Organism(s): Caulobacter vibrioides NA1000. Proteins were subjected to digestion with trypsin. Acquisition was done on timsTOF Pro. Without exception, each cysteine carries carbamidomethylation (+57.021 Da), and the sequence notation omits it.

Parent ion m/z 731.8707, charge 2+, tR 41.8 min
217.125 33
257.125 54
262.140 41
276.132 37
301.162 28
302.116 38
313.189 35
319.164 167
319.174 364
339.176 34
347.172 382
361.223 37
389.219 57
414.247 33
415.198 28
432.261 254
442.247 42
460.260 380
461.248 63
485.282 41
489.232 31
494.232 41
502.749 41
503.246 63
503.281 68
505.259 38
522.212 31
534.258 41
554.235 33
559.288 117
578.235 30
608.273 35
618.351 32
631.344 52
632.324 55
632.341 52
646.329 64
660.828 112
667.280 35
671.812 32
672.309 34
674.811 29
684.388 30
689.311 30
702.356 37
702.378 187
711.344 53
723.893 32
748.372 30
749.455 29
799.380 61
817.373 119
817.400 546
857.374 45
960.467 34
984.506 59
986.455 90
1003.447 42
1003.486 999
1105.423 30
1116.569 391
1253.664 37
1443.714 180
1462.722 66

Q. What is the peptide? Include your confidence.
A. AAGFIWDAQQLDK (99%)

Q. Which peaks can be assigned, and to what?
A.
ion	m/z
internal QQ	257.125
y2	262.140
internal WD	302.116
a4	319.174
b4	347.172
internal AGFI	389.219
internal IWD	415.198
a5	432.261
b5-H2O	442.247
b5	460.260
y4	503.281
y5	631.344
y10^2+	632.324
b6	646.329
y11^2+	660.828
y6	702.378
y7-H2O	799.380
y7	817.400
b9	960.467
y8-NH3	986.455
y8	1003.486
y9	1116.569

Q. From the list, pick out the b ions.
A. b4, b5, b6 and b9.

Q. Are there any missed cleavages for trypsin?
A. It has none.